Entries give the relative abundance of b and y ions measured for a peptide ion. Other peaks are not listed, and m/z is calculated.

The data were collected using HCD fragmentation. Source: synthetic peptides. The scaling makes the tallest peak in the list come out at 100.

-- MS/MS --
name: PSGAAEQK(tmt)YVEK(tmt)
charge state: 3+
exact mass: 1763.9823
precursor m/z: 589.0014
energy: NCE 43
No.|Ion m/z|RA (%)|annotation
1|185.092|48|b(2)
2|242.114|81|b(3)
3|313.151|41|b(4)
4|376.276|100|y(1)
5|384.188|9|b(5)
6|499.777|3|b(8) 2+
7|505.318|100|y(2)
8|513.230|6|b(6)
9|562.858|38|y(5) 2+
10|604.387|56|y(3)
11|626.887|36|y(6) 2+
12|691.408|30|y(7) 2+
13|726.927|27|y(8) 2+
14|762.445|9|y(9) 2+
15|767.450|54|y(4)
16|790.956|19|y(10) 2+
17|834.472|43|y(11) 2+

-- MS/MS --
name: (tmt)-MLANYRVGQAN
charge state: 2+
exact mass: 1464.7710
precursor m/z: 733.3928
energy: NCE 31
No.|Ion m/z|RA (%)|annotation
1|133.061|31|y(1)
2|204.098|23|y(2)
3|361.211|87|b(1)
4|474.295|49|b(2)
5|489.773|39|b(6) 2+
6|545.332|31|b(3)
7|567.818|7|b(8) 2+
8|631.847|46|b(9) 2+
9|659.375|48|b(4)
10|667.366|100|b(10) 2+
11|807.411|6|y(7)
12|822.438|13|b(5)
13|921.454|8|y(8)
14|992.491|31|y(9)
15|1105.575|37|y(10)

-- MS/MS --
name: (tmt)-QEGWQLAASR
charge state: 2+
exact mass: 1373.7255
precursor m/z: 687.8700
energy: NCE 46
No.|Ion m/z|RA (%)|annotation
1|175.119|93|y(1)
2|262.151|16|y(2)
3|333.188|11|y(3)
4|358.229|59|b(1)
5|404.225|19|y(4)
6|487.271|42|b(2)
7|517.309|16|y(5)
8|544.293|100|b(3)
9|645.368|6|y(6)
10|730.372|66|b(4)
11|831.447|12|y(7)
12|858.431|68|b(5)
13|888.469|28|y(8)
14|971.515|10|b(6)
15|1017.511|11|y(9)

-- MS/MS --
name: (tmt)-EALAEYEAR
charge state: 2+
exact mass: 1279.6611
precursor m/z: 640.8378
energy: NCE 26
No.|Ion m/z|RA (%)|annotation
1|175.119|20|y(1)
2|246.156|100|y(2)
3|359.213|20|b(1)
4|538.262|20|y(4)
5|743.414|40|b(5)
6|1035.520|100|b(7)

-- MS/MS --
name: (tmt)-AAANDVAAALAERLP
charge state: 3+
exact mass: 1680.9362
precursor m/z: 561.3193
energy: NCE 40
No.|Ion m/z|RA (%)|annotation
1|116.071|9|y(1)
2|229.155|2|y(2)
3|301.207|4|b(1)
4|372.244|12|b(2)
5|385.256|9|y(3)
6|443.282|11|b(3)
7|514.298|12|y(4)
8|557.324|14|b(4)
9|585.336|31|y(5)
10|672.351|100|b(5)
11|698.420|18|y(6)
12|727.402|8|b(13) 2+
13|769.457|18|y(7)
14|771.420|13|b(6)
15|840.494|9|y(8)
16|842.457|6|b(7)
17|911.531|13|y(9)
18|913.494|4|b(8)
19|984.531|2|b(9)

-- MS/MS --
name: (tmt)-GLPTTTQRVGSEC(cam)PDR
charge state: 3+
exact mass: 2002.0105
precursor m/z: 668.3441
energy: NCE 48
No.|Ion m/z|RA (%)|annotation
1|175.119|100|y(1)
2|287.192|70|b(1)
3|290.146|3|y(2)
4|387.199|16|y(3)
5|400.276|90|b(2)
6|497.328|3|b(3)
7|542.819|2|b(8) 2+
8|547.229|14|y(4)
9|598.376|13|b(4)
10|676.272|2|y(5)
11|699.424|6|b(5)
12|728.901|2|b(12) 2+
13|763.304|3|y(6)
14|800.472|2|b(6)
15|820.325|14|y(7)
16|919.394|8|y(8)
17|928.530|1|b(7)

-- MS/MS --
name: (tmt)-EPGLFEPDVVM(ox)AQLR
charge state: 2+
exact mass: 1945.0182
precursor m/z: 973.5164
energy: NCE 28
No.|Ion m/z|RA (%)|annotation
1|175.119|9|y(1)
2|359.213|100|b(1)
3|626.371|14|b(4)
4|773.440|9|b(5)
5|794.414|32|y(14) 2+
6|832.471|14|y(7)
7|902.482|27|b(6)
8|1044.551|18|y(9)
9|1114.562|9|b(8)
10|1587.820|9|y(14)

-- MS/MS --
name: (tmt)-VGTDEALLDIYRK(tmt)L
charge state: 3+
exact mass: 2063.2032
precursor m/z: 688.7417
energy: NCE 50
No.|Ion m/z|RA (%)|annotation
1|132.102|1|y(1)
2|323.234|2|y(3) 2+
3|329.239|50|b(1)
4|386.260|26|b(2)
5|404.766|20|y(4) 2+
6|461.308|21|y(5) 2+
7|487.308|16|b(3)
8|489.360|42|y(2)
9|518.821|2|y(6) 2+
10|602.335|100|b(4)
11|645.461|3|y(3)
12|731.377|75|b(5)
13|802.414|50|b(6)
14|808.524|9|y(4)
15|915.498|14|b(7)
16|921.608|10|y(5)
17|1036.635|5|y(6)
18|1143.609|8|b(9)
19|1149.719|4|y(7)
20|1262.803|2|y(8)
21|1333.840|2|y(9)

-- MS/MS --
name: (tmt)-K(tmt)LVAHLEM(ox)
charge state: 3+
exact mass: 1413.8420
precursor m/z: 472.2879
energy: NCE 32
No.|Ion m/z|RA (%)|annotation
1|166.053|15|y(1)
2|295.096|5|y(2)
3|350.760|2|b(2) 2+
4|400.294|9|b(3) 2+
5|408.180|2|y(3)
6|435.812|46|b(4) 2+
7|504.342|100|b(5) 2+
8|560.884|15|b(6) 2+
9|625.405|10|b(7) 2+
10|799.581|1|b(3)
11|870.618|5|b(4)

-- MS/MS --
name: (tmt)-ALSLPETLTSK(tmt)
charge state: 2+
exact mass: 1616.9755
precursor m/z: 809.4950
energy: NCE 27
No.|Ion m/z|RA (%)|annotation
1|301.207|27|b(1)
2|376.276|18|y(1)
3|414.291|33|b(2)
4|463.308|14|y(2)
5|501.323|45|b(3)
6|502.795|5|y(7) 2+
7|559.337|2|y(8) 2+
8|564.355|17|y(3)
9|614.407|100|b(4)
10|677.440|8|y(4)
11|711.460|2|b(5)
12|778.487|15|y(5)
13|840.503|10|b(6)
14|907.530|3|y(6)
15|941.551|5|b(7)
16|1004.583|95|y(7)
17|1054.635|5|b(8)
18|1117.667|10|y(8)
19|1155.682|3|b(9)
20|1204.699|14|y(9)
21|1242.714|3|b(10)
22|1317.783|7|y(10)

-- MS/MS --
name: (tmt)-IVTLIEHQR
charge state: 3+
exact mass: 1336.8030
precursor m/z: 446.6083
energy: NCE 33
No.|Ion m/z|RA (%)|annotation
1|175.119|15|y(1)
2|220.622|25|y(3) 2+
3|285.143|6|y(4) 2+
4|303.178|20|y(2)
5|341.685|15|y(5) 2+
6|343.254|21|b(1)
7|398.227|3|y(6) 2+
8|440.236|62|y(3)
9|442.323|40|b(2)
10|498.285|1|y(8) 2+
11|518.324|2|b(7) 2+
12|543.370|99|b(3)
13|569.279|100|y(4)
14|656.454|77|b(4)
15|682.363|46|y(5)
16|769.539|11|b(5)
17|795.447|7|y(6)
18|896.495|2|y(7)
19|898.581|5|b(6)